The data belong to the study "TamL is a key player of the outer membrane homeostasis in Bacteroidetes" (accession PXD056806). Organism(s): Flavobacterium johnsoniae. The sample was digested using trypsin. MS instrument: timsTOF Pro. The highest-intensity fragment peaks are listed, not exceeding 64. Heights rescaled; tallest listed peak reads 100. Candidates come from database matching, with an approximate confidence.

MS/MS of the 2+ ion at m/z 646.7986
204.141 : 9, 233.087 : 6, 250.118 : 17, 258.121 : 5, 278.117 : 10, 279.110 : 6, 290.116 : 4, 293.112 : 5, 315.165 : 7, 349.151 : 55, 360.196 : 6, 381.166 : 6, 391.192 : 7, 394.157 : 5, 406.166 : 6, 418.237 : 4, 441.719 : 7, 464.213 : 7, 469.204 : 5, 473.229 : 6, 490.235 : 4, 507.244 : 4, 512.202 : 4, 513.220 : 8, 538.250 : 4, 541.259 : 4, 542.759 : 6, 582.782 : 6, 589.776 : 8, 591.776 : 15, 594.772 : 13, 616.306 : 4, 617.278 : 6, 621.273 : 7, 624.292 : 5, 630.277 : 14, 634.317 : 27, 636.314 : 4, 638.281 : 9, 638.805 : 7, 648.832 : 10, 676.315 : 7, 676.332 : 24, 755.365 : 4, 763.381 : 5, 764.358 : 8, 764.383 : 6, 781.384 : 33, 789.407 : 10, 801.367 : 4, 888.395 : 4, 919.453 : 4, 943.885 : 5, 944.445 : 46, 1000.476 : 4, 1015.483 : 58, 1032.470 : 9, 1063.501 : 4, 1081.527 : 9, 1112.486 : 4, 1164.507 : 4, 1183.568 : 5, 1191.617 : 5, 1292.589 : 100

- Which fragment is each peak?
  y3 +RDK = 418.237, y5 +TD = 634.317, y6 +F = 781.384, y6^2 = 391.192, y7 +Y = 944.445, y8 +A = 1015.483, y9^2 +Y = 589.776, b2 +NY = 278.117, b3 +A = 349.151, y5-18 = 616.306, y5-17 = 617.278, y6-18 = 763.381, y6-17 = 764.358, y7-17^2 = 464.213, a2 = 250.118, precursor-17^2 = 638.281, precursor = 1292.589

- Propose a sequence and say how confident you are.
  NYAYFTDRDK
Conf.: 99%